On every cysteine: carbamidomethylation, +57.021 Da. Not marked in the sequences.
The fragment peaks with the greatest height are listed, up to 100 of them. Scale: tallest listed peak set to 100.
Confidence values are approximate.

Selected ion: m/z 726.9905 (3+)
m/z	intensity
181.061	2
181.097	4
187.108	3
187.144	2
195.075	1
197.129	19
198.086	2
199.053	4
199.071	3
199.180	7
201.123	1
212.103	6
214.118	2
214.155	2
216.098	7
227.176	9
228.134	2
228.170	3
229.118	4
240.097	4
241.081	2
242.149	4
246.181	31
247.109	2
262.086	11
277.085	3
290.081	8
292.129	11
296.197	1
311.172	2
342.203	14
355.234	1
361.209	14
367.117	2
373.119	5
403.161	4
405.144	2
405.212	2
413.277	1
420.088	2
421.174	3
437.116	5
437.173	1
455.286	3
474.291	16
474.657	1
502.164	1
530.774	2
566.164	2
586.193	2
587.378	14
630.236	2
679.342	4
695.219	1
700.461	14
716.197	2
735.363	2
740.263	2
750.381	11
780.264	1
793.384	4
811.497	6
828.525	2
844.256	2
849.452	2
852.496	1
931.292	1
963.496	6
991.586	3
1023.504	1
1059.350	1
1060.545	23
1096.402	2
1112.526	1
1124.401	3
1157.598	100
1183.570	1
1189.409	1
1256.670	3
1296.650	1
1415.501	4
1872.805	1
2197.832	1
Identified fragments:
| m/z | ion |
|---|---|
| 246.18 | y2 |
| 361.21 | y3 |
| 474.29 | y4 |
| 587.38 | y5 |
| 700.46 | y6 |
| 828.53 | y7 |
| 991.59 | y8 |
| 290.08 | b2 |
| 437.12 | b3 |
| 716.20 | b5 |
| 844.26 | b6 |
| 931.29 | b7 |
| 1059.35 | b8 |
| 228.17 | y2-H2O |
| 811.50 | y7-NH3 |
| 373.12 | b3-CH4SO |
| 780.26 | b6-CH4SO |
| 1124.40 | b9-CH4SO |
| 262.09 | a2 |
| 342.20 | int LLD |
| 355.23 | int QIL |
| 403.16 | int QEY-H2O |
| 405.21 | int YQI |
| 421.17 | int QEY |
| 455.29 | int ILLD |
Likeliest peptide: CEM[+15.9949]EQQSQEYQILLDVK with a sodium ion in place of a proton (+21.982 Da); the site is not settled [0.90]
Organism: Homo sapiens; Measured neutral mass: 2177.950 Da

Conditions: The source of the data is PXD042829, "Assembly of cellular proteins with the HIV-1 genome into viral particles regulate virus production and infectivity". Organism of origin: Homo sapiens. The sample: strain: SupT1; material: Flag immunoprecipitate from cell lysate. The enzyme used for digestion was trypsin. Instrument used: Q Exactive. These are deconvoluted peaks, so an ion of higher charge, the precursor included, can appear at its 1+ m/z.